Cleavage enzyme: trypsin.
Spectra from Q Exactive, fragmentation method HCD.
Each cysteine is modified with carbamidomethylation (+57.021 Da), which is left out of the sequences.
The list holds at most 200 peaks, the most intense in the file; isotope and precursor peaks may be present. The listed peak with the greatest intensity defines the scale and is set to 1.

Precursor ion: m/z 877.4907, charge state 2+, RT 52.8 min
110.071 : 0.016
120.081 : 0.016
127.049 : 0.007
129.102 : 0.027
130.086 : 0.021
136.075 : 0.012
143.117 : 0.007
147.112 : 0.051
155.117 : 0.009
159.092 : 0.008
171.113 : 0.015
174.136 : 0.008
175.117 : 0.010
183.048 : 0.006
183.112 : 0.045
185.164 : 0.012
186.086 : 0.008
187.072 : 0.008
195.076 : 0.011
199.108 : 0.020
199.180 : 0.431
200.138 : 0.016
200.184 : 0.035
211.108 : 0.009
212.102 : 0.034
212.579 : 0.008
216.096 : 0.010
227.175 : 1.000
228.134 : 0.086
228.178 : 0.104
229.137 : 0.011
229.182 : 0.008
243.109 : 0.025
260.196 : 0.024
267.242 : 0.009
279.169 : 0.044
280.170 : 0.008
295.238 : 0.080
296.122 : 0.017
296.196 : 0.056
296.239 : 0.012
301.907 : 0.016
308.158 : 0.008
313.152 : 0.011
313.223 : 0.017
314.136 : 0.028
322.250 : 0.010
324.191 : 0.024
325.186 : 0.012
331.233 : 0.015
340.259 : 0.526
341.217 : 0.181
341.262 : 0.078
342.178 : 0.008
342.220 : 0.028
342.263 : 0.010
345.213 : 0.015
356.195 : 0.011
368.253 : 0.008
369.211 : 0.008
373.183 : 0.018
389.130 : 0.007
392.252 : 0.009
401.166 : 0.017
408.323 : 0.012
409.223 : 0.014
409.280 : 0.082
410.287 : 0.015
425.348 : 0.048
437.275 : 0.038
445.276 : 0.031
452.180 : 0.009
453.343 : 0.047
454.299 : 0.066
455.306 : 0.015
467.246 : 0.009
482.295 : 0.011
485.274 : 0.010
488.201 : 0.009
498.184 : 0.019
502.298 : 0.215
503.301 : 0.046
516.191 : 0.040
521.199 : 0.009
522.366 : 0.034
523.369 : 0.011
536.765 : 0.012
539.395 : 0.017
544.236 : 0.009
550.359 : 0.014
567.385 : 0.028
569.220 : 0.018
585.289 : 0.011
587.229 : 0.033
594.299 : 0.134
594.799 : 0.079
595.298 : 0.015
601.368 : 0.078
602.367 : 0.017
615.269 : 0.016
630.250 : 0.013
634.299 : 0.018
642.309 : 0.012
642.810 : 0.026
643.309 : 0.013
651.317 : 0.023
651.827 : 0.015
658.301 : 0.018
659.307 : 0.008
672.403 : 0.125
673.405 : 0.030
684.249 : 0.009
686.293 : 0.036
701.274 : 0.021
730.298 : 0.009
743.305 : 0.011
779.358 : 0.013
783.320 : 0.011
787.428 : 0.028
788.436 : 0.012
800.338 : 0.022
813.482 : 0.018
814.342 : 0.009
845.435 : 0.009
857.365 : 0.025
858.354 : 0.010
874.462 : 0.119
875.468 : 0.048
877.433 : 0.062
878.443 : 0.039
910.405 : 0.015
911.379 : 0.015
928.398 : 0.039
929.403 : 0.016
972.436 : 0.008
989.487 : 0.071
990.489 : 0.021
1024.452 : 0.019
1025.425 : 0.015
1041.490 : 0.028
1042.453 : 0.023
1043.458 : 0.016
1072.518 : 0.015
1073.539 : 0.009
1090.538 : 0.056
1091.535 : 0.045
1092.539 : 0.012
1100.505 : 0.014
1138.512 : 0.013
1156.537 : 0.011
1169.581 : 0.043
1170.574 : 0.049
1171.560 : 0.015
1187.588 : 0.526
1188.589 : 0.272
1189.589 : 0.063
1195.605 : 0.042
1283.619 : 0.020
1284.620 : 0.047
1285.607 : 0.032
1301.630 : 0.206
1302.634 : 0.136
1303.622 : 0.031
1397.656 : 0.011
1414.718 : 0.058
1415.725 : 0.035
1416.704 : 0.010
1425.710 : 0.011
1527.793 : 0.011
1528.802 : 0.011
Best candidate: LLLINPTDSDAVGNAIK
Probability correct: 99%
Lower-ranked matches: none in contention
Modifications: none; Chemical formula: C77H132N20O26; Cleavages seen: 15 of 16; Observed mass: 1752.967 Da
Annotation: 129.10 -> y(1)-H2O; 130.09 -> y(1)-NH3; 143.12 -> int. AV-CO; 147.11 -> y(1); 171.11 -> int. AV; 186.09 -> int. NA; 187.07 -> int. DA; 199.11 -> int. PT; 199.18 -> a(2); 200.14 -> int. IN-CO; 200.18 -> a(2)+i; 212.10 -> int. NP; 227.18 -> b(2); 228.13 -> int. IN; 228.18 -> b(2)+i; 229.14 -> int. IN+i; 229.18 -> b(2)+2i; 243.11 -> int. GNA; 260.20 -> y(2); 296.12 -> int. PTD-H2O; 313.15 -> int. NPT; 313.22 -> y(3)-H2O; 314.14 -> int. PTD; 322.25 -> b(3)-H2O; 325.19 -> int. INP; 331.23 -> y(3); 340.26 -> b(3); 341.22 -> int. LIN; 341.26 -> b(3)+i; 342.18 -> int. AVGN; 342.22 -> int. LIN+i; 342.26 -> b(3)+2i; 356.20 -> int. GNAI; 389.13 -> int. DSDA; 401.17 -> int. PTDS; 425.35 -> a(4); 445.28 -> y(4); 453.34 -> b(4); 454.30 -> int. LLIN; 455.31 -> int. LLIN+i; 485.27 -> y(5)-NH3; 502.30 -> y(5); 503.30 -> y(5)+i; 516.19 -> int. PTDSD; 536.77 -> y(11)-H2O^2; 550.36 -> b(5)-NH3; 567.39 -> b(5); 585.29 -> y(12)-H2O^2; 587.23 -> int. PTDSDA; 594.30 -> y(12)^2; 594.80 -> y(12)^2+i; 595.30 -> y(12)^2+2i; 601.37 -> y(6); 602.37 -> y(6)+i; 642.31 -> y(13)-H2O^2; 642.81 -> y(13)-NH3^2; 643.31 -> y(13)-NH3^2+i; 651.32 -> y(13)^2; 672.40 -> y(7); 673.41 -> y(7)+i; 787.43 -> y(8); 788.44 -> y(8)+i; 874.46 -> y(9); 875.47 -> y(9)+i; 989.49 -> y(10); 990.49 -> y(10)+i; 1072.52 -> y(11)-H2O; 1090.54 -> y(11); 1091.54 -> y(11)+i; 1092.54 -> y(11)+2i; 1169.58 -> y(12)-H2O; 1187.59 -> y(12); 1188.59 -> y(12)+i; 1189.59 -> y(12)+2i; 1283.62 -> y(13)-H2O; 1301.63 -> y(13); 1302.63 -> y(13)+i; 1414.72 -> y(14); 1415.73 -> y(14)+i; 1527.79 -> y(15); 1528.80 -> y(15)+i